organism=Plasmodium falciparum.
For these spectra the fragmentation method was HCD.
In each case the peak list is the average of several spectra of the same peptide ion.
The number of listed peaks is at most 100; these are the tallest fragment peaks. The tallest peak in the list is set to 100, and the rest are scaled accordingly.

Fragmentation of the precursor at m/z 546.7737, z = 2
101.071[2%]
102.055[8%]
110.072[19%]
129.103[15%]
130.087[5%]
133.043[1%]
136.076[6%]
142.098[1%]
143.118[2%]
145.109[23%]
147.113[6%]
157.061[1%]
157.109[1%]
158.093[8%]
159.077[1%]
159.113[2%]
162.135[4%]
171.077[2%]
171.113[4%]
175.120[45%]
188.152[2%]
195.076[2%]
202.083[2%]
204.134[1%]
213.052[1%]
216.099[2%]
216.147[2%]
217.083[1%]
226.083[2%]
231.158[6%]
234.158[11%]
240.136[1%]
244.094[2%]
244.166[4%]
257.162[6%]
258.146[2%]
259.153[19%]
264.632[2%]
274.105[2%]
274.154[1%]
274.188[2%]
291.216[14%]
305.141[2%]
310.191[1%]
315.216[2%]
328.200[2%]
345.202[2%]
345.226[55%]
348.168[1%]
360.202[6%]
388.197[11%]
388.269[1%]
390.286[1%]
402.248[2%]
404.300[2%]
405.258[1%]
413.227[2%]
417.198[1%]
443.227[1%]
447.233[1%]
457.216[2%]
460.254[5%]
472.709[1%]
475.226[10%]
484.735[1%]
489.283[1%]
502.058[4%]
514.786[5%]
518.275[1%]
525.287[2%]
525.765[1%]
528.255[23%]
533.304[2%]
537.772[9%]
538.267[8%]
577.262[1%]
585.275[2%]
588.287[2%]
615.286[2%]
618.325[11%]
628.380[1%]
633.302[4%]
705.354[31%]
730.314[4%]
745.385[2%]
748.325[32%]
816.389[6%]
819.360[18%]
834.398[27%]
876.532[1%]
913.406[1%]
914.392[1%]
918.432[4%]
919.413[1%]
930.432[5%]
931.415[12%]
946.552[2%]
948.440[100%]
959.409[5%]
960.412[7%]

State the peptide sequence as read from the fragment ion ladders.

The precursor ion (m/z 546.7737, charge 2+) has a neutral mass of 1091.533 Da.

y series, read from the C-terminus, beginning at water plus a proton (19.018):
y1 175.120: +156.102 = R
y2 274.188: +99.068 = V
y3 345.226: +71.038 = A
y4 460.254: +115.028 = D
y6 618.325: +158.071 = a gap that may be A + S, or G + T (this step gives no order)
y7 705.354: +87.029 = S
y8 834.398: +129.044 = E
From the end of the y ladder to the whole peptide (MH+): 258.14 = N with the terminal +144.10

b ladder (N-terminus first), start = proton (1.007):
b1 259.153: +258.146 = N with the terminal +144.10
b2 388.197: +129.044 = E
b3 475.226: +87.029 = S
b5 633.302: +158.076 = a gap that may be A + S, or G + T (this step gives no order)
b6 748.325: +115.023 = D
b7 819.360: +71.035 = A
b8 918.432: +99.072 = V
From the last b ion to the whole peptide (MH+ - H2O): 156.10 = R

These steps get as far as [iTRAQ4plex]-NES[gap 158.076]DAVR, leaving the gaps open.

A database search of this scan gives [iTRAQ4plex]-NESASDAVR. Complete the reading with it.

158.076 Da is AS, whose residues add up to 158.069.
The peptide's calculated mass is 1091.533 Da.

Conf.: 0.99
Assigned peaks:
* 102.06 = imm(E)
* 143.12 = internal AV-CO
* 145.11 = intact tag
* 157.11 = y1-H2O
* 158.09 = y1-NH3
* 159.08 = internal SA
* 171.11 = internal AV
* 175.12 = y1
* 217.08 = internal ES
* 231.16 = a1
* 257.16 = y2-NH3
* 259.15 = b1
* 274.11 = internal ASD
* 274.19 = y2
* 328.20 = y3-NH3
* 345.23 = y3
* 360.20 = a2
* 388.20 = b2
* 443.23 = y4-NH3
* 447.23 = a3
* 457.22 = b3-H2O
* 460.25 = y4
* 475.23 = b3
* 528.26 = b4-H2O
* 537.77 = p-H2O++
* 538.27 = p-NH3++
* 615.29 = b5-H2O
* 618.33 = y6
* 633.30 = b5
* 705.35 = y7
* 730.31 = b6-H2O
* 748.33 = b6
* 816.39 = y8-H2O
* 819.36 = b7
* 834.40 = y8
* 918.43 = b8